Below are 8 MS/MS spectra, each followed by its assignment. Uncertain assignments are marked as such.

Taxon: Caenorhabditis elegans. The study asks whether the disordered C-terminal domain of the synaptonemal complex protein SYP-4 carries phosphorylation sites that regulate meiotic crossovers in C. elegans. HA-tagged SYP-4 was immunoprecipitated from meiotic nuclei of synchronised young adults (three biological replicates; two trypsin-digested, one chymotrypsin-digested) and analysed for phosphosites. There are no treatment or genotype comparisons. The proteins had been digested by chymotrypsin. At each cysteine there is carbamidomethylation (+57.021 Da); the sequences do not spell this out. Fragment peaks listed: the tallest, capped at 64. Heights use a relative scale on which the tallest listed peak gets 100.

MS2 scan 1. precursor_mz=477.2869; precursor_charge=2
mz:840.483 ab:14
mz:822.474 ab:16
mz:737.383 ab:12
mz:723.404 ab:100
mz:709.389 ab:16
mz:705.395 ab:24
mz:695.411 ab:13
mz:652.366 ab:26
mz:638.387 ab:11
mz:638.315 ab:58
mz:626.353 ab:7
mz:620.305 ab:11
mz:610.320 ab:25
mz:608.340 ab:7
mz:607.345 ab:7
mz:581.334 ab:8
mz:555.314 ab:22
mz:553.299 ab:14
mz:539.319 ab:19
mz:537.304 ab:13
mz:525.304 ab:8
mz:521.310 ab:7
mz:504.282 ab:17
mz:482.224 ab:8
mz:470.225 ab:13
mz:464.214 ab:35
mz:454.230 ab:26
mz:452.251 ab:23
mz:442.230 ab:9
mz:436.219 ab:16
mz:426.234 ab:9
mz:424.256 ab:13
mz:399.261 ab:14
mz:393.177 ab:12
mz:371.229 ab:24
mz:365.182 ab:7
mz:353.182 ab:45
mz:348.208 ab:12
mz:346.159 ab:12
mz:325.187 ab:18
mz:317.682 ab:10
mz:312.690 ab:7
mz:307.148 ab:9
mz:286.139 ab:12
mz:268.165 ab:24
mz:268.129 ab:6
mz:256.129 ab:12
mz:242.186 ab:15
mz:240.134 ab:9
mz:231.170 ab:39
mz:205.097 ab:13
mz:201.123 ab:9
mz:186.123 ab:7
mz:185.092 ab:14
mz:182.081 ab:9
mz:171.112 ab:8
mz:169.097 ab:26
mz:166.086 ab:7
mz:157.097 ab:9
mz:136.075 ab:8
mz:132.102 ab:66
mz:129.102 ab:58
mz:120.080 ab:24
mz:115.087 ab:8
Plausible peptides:
1) IKEPSPAVL, almost certain
Precursor mass error: -0.1 ppm
Protein: Glutaredoxin 3 (glrx-3, H2KZJ5)
Organism: Caenorhabditis elegans
What each peak is:
mz:840.483 ab:14 = y8
mz:822.474 ab:16 = b8
mz:737.383 ab:12 = unassigned
mz:723.404 ab:100 = b7
mz:709.389 ab:16 = unassigned
mz:705.395 ab:24 = b7-18
mz:695.411 ab:13 = a7
mz:652.366 ab:26 = b6
mz:638.387 ab:11 = unassigned
mz:638.315 ab:58 = unassigned
mz:626.353 ab:7 = unassigned
mz:620.305 ab:11 = unassigned
mz:610.320 ab:25 = unassigned
mz:608.340 ab:7 = unassigned
mz:607.345 ab:7 = unassigned
mz:581.334 ab:8 = unassigned
mz:555.314 ab:22 = b5
mz:553.299 ab:14 = unassigned
mz:539.319 ab:19 = unassigned
mz:537.304 ab:13 = b5-18
mz:525.304 ab:8 = unassigned
mz:521.310 ab:7 = unassigned
mz:504.282 ab:17 = unassigned
mz:482.224 ab:8 = unassigned
mz:470.225 ab:13 = unassigned
mz:464.214 ab:35 = unassigned
mz:454.230 ab:26 = unassigned
mz:452.251 ab:23 = PSPAV internal
mz:442.230 ab:9 = KEPS internal
mz:436.219 ab:16 = unassigned
mz:426.234 ab:9 = unassigned
mz:424.256 ab:13 = unassigned
mz:399.261 ab:14 = y4
mz:393.177 ab:12 = unassigned
mz:371.229 ab:24 = b3
mz:365.182 ab:7 = unassigned
mz:353.182 ab:45 = PSPA internal
mz:348.208 ab:12 = unassigned
mz:346.159 ab:12 = unassigned
mz:325.187 ab:18 = unassigned
mz:317.682 ab:10 = b6-18^2
mz:312.690 ab:7 = unassigned
mz:307.148 ab:9 = unassigned
mz:286.139 ab:12 = unassigned
mz:268.165 ab:24 = PAV internal
mz:268.129 ab:6 = unassigned
mz:256.129 ab:12 = SPA internal
mz:242.186 ab:15 = b2
mz:240.134 ab:9 = unassigned
mz:231.170 ab:39 = y2
mz:205.097 ab:13 = unassigned
mz:201.123 ab:9 = unassigned
mz:186.123 ab:7 = unassigned
mz:185.092 ab:14 = unassigned
mz:182.081 ab:9 = unassigned
mz:171.112 ab:8 = unassigned
mz:169.097 ab:26 = unassigned
mz:166.086 ab:7 = unassigned
mz:157.097 ab:9 = unassigned
mz:136.075 ab:8 = unassigned
mz:132.102 ab:66 = y1
mz:129.102 ab:58 = unassigned
mz:120.080 ab:24 = unassigned
mz:115.087 ab:8 = unassigned

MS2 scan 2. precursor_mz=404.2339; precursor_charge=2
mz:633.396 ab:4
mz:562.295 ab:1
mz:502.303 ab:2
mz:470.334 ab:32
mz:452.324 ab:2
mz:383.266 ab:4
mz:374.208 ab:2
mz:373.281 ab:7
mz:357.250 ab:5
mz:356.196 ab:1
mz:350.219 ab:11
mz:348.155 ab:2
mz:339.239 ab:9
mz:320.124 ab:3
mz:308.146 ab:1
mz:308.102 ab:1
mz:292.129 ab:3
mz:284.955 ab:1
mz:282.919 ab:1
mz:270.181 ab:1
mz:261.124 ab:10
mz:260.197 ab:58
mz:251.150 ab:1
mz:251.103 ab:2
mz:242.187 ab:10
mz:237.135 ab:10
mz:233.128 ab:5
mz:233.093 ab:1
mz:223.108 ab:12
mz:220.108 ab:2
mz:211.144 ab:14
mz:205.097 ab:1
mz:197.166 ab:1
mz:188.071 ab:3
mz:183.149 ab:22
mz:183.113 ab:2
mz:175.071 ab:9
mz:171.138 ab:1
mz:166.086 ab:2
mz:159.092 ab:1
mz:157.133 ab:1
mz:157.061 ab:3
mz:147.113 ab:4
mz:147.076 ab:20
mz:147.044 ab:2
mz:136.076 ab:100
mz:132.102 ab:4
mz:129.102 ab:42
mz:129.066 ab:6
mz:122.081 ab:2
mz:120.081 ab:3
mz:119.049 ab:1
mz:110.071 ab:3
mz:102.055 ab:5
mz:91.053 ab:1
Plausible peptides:
1) SSYPIKL, highly likely
Precursor mass error: -0.7 ppm
Protein: Translocon Sec61/SecY plug domain-containing protein (sec-61.a, O18239)
Organism: Caenorhabditis elegans
What each peak is:
mz:633.396 ab:4 = y5
mz:562.295 ab:1 = unassigned
mz:502.303 ab:2 = YPIK internal
mz:470.334 ab:32 = y4
mz:452.324 ab:2 = y4-18
mz:383.266 ab:4 = unassigned
mz:374.208 ab:2 = YPI internal
mz:373.281 ab:7 = y3
mz:357.250 ab:5 = unassigned
mz:356.196 ab:1 = unassigned
mz:350.219 ab:11 = unassigned
mz:348.155 ab:2 = SYP internal
mz:339.239 ab:9 = PIK internal
mz:320.124 ab:3 = b3-18
mz:308.146 ab:1 = unassigned
mz:308.102 ab:1 = unassigned
mz:292.129 ab:3 = unassigned
mz:284.955 ab:1 = unassigned
mz:282.919 ab:1 = unassigned
mz:270.181 ab:1 = unassigned
mz:261.124 ab:10 = YP internal
mz:260.197 ab:58 = y2
mz:251.150 ab:1 = unassigned
mz:251.103 ab:2 = SY internal
mz:242.187 ab:10 = y2-18
mz:237.135 ab:10 = unassigned
mz:233.128 ab:5 = YP-28 internal
mz:233.093 ab:1 = SY-18 internal
mz:223.108 ab:12 = SY-28 internal
mz:220.108 ab:2 = unassigned
mz:211.144 ab:14 = PI internal
mz:205.097 ab:1 = unassigned
mz:197.166 ab:1 = unassigned
mz:188.071 ab:3 = unassigned
mz:183.149 ab:22 = PI-28 internal
mz:183.113 ab:2 = unassigned
mz:175.071 ab:9 = b2
mz:171.138 ab:1 = unassigned
mz:166.086 ab:2 = unassigned
mz:159.092 ab:1 = unassigned
mz:157.133 ab:1 = unassigned
mz:157.061 ab:3 = b2-18
mz:147.113 ab:4 = unassigned
mz:147.076 ab:20 = a2
mz:147.044 ab:2 = unassigned
mz:136.076 ab:100 = imm. Y
mz:132.102 ab:4 = y1
mz:129.102 ab:42 = unassigned
mz:129.066 ab:6 = unassigned
mz:122.081 ab:2 = unassigned
mz:120.081 ab:3 = unassigned
mz:119.049 ab:1 = unassigned
mz:110.071 ab:3 = unassigned
mz:102.055 ab:5 = unassigned
mz:91.053 ab:1 = unassigned

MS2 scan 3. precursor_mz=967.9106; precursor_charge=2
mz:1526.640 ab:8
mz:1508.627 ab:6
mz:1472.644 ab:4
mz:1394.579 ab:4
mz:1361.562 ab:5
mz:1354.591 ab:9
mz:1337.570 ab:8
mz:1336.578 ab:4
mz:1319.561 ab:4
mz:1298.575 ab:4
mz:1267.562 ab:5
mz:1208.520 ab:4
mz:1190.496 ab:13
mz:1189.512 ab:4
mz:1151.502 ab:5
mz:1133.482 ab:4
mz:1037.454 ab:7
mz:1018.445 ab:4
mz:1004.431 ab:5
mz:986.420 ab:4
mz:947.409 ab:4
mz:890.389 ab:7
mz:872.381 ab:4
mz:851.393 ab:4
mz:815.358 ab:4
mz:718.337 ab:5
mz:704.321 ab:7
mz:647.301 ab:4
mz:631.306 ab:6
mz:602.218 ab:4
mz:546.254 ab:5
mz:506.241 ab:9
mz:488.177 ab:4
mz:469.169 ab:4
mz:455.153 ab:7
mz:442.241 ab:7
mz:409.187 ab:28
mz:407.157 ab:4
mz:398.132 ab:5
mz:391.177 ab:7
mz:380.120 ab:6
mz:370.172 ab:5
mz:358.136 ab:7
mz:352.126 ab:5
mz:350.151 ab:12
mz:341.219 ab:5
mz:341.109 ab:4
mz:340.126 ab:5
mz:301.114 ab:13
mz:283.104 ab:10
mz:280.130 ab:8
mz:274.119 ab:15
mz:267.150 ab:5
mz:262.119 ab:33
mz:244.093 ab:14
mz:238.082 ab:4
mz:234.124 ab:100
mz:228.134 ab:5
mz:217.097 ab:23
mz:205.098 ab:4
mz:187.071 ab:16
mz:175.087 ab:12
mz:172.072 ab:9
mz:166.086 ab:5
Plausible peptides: unassigned

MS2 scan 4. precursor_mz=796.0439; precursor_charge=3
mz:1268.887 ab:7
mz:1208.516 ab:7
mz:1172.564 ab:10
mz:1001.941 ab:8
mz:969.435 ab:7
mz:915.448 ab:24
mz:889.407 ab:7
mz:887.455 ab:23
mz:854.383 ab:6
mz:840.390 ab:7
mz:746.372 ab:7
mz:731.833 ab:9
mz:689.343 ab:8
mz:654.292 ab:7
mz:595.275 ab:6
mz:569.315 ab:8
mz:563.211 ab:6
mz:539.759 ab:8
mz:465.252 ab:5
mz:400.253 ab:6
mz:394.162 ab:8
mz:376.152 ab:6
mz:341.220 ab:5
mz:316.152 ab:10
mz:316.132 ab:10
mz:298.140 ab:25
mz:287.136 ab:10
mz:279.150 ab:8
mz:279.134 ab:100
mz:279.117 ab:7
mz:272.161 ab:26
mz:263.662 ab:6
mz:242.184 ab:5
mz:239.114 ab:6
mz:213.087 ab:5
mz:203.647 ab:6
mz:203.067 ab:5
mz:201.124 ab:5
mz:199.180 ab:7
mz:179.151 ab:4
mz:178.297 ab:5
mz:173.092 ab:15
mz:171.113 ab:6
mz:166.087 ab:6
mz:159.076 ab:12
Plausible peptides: not identified

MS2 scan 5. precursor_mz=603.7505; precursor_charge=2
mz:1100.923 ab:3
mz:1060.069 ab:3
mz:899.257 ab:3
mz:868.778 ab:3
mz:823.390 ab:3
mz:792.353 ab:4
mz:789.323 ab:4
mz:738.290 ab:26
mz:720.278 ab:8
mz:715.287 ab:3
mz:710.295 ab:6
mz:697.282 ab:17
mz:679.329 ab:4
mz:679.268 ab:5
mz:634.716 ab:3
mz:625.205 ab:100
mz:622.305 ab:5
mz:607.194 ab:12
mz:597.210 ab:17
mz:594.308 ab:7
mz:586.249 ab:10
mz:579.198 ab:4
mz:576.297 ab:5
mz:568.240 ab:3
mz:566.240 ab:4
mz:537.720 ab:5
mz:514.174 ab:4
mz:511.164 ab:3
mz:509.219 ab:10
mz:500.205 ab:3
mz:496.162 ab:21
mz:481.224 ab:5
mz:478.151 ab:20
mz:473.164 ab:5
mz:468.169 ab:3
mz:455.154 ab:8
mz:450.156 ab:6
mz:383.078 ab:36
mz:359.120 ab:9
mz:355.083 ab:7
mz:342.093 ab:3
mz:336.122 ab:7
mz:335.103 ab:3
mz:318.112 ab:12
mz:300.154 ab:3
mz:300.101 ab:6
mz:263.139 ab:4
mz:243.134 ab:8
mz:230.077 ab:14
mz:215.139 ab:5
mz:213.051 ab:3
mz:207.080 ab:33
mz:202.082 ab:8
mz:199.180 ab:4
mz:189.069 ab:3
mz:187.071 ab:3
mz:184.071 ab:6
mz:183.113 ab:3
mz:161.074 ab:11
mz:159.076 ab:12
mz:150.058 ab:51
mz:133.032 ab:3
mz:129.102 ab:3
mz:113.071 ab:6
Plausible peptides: unassigned

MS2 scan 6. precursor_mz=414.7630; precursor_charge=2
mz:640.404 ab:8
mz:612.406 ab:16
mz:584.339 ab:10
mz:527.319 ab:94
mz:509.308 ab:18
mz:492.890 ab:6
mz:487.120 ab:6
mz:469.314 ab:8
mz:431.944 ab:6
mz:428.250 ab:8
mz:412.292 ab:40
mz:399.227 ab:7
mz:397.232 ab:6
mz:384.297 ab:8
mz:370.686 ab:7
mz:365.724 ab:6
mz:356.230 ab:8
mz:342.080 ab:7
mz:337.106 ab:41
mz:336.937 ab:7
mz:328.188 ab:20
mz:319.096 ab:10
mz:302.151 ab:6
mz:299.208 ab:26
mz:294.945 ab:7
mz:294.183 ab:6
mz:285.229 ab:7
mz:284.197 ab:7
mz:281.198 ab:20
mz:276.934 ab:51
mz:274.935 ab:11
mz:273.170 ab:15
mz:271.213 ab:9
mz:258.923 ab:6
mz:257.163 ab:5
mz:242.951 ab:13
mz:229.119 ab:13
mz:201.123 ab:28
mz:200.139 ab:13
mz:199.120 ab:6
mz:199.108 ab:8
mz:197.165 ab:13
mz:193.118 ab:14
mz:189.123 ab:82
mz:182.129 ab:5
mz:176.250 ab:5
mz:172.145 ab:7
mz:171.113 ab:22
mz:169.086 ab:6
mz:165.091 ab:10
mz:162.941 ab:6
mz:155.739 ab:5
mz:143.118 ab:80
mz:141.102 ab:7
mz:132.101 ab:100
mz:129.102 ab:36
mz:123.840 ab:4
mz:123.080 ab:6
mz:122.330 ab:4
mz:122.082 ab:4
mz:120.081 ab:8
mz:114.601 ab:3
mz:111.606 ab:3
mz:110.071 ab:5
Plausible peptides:
1) KAVLDIGL, almost certain
Precursor mass error: -0.2 ppm
Protein: Large ribosomal subunit protein uL18 (rpl-5, P49405)
Organism: Caenorhabditis elegans
What each peak is:
mz:640.404 ab:8 = b6
mz:612.406 ab:16 = a6
mz:584.339 ab:10 = unassigned
mz:527.319 ab:94 = b5
mz:509.308 ab:18 = b5-18
mz:492.890 ab:6 = unassigned
mz:487.120 ab:6 = unassigned
mz:469.314 ab:8 = unassigned
mz:431.944 ab:6 = unassigned
mz:428.250 ab:8 = unassigned
mz:412.292 ab:40 = b4
mz:399.227 ab:7 = y4-18
mz:397.232 ab:6 = unassigned
mz:384.297 ab:8 = a4
mz:370.686 ab:7 = unassigned
mz:365.724 ab:6 = unassigned
mz:356.230 ab:8 = unassigned
mz:342.080 ab:7 = unassigned
mz:337.106 ab:41 = unassigned
mz:336.937 ab:7 = unassigned
mz:328.188 ab:20 = VLD internal
mz:319.096 ab:10 = unassigned
mz:302.151 ab:6 = unassigned
mz:299.208 ab:26 = b3
mz:294.945 ab:7 = unassigned
mz:294.183 ab:6 = unassigned
mz:285.229 ab:7 = unassigned
mz:284.197 ab:7 = y3-18
mz:281.198 ab:20 = b3-18
mz:276.934 ab:51 = unassigned
mz:274.935 ab:11 = unassigned
mz:273.170 ab:15 = unassigned
mz:271.213 ab:9 = a3
mz:258.923 ab:6 = unassigned
mz:257.163 ab:5 = unassigned
mz:242.951 ab:13 = unassigned
mz:229.119 ab:13 = LD internal
mz:201.123 ab:28 = LD-28 internal
mz:200.139 ab:13 = b2
mz:199.120 ab:6 = unassigned
mz:199.108 ab:8 = unassigned
mz:197.165 ab:13 = unassigned
mz:193.118 ab:14 = unassigned
mz:189.123 ab:82 = y2
mz:182.129 ab:5 = b2-18
mz:176.250 ab:5 = unassigned
mz:172.145 ab:7 = a2
mz:171.113 ab:22 = y2-18
mz:169.086 ab:6 = unassigned
mz:165.091 ab:10 = unassigned
mz:162.941 ab:6 = unassigned
mz:155.739 ab:5 = unassigned
mz:143.118 ab:80 = unassigned
mz:141.102 ab:7 = unassigned
mz:132.101 ab:100 = y1
mz:129.102 ab:36 = unassigned
mz:123.840 ab:4 = unassigned
mz:123.080 ab:6 = unassigned
mz:122.330 ab:4 = unassigned
mz:122.082 ab:4 = unassigned
mz:120.081 ab:8 = unassigned
mz:114.601 ab:3 = unassigned
mz:111.606 ab:3 = unassigned
mz:110.071 ab:5 = unassigned

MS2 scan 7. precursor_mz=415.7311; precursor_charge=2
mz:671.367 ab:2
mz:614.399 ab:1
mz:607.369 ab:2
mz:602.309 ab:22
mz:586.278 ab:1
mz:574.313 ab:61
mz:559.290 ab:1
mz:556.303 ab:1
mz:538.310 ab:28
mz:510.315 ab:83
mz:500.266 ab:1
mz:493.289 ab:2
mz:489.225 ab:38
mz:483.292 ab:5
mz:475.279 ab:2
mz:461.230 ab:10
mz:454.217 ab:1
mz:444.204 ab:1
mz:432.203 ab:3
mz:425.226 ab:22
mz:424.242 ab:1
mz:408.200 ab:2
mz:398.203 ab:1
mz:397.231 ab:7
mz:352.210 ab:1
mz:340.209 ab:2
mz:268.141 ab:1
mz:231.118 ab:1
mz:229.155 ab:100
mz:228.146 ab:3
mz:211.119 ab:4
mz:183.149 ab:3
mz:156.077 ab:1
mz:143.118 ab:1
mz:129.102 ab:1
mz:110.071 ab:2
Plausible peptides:
1) ARGM(ox)GLPL, more likely than not
What each peak is:
mz:671.367 ab:2 = unassigned
mz:614.399 ab:1 = unassigned
mz:607.369 ab:2 = unassigned
mz:602.309 ab:22 = b6
mz:586.278 ab:1 = unassigned
mz:574.313 ab:61 = a6
mz:559.290 ab:1 = unassigned
mz:556.303 ab:1 = unassigned
mz:538.310 ab:28 = b6-64
mz:510.315 ab:83 = unassigned
mz:500.266 ab:1 = unassigned
mz:493.289 ab:2 = unassigned
mz:489.225 ab:38 = b5
mz:483.292 ab:5 = unassigned
mz:475.279 ab:2 = unassigned
mz:461.230 ab:10 = a5
mz:454.217 ab:1 = unassigned
mz:444.204 ab:1 = unassigned
mz:432.203 ab:3 = b4
mz:425.226 ab:22 = b5-64
mz:424.242 ab:1 = unassigned
mz:408.200 ab:2 = unassigned
mz:398.203 ab:1 = unassigned
mz:397.231 ab:7 = unassigned
mz:352.210 ab:1 = unassigned
mz:340.209 ab:2 = unassigned
mz:268.141 ab:1 = b3-17
mz:231.118 ab:1 = unassigned
mz:229.155 ab:100 = y2
mz:228.146 ab:3 = b2
mz:211.119 ab:4 = b2-17
mz:183.149 ab:3 = unassigned
mz:156.077 ab:1 = unassigned
mz:143.118 ab:1 = unassigned
mz:129.102 ab:1 = unassigned
mz:110.071 ab:2 = unassigned

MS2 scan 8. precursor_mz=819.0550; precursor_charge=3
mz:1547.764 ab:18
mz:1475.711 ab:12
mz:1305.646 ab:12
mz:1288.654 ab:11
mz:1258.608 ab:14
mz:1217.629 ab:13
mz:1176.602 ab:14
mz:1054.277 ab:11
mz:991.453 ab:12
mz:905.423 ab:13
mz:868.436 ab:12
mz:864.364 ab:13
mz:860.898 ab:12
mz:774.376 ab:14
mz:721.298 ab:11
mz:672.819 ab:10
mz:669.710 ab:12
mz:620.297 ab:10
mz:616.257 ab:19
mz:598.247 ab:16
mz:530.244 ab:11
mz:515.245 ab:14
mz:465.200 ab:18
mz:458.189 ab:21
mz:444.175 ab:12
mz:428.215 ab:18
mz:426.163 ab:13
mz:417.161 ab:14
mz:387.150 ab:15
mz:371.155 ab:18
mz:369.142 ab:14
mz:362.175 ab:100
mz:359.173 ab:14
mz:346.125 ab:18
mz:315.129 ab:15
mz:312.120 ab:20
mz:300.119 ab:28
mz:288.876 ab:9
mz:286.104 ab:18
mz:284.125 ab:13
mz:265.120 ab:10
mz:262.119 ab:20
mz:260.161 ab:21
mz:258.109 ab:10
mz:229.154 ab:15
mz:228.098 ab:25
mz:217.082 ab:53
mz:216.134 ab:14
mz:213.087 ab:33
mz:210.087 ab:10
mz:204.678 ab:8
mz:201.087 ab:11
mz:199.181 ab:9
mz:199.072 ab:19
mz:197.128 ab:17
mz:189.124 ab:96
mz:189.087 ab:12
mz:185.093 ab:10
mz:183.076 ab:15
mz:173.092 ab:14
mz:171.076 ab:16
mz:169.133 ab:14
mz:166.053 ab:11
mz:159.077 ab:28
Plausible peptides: not identified